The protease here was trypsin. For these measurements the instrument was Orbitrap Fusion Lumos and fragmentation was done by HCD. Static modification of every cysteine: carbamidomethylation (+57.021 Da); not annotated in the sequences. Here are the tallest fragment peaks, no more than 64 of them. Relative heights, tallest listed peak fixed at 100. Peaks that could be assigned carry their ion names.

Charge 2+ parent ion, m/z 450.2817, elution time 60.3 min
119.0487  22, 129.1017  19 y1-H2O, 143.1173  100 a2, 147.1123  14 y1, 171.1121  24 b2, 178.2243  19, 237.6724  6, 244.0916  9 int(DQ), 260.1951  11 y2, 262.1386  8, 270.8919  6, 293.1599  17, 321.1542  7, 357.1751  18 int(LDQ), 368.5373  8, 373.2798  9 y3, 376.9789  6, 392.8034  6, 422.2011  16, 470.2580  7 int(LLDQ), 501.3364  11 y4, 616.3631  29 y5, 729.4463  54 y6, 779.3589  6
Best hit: GLLDQLLK
ID confidence: 99%
Elemental formula: C41H74N10O12; Calculated mass: 898.5488 Da; Precursor error: +0.1 ppm; Matched intensity: 71%; Bonds covered: 6 of 7; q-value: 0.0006; Order not fixed by the main ion series: G1-L2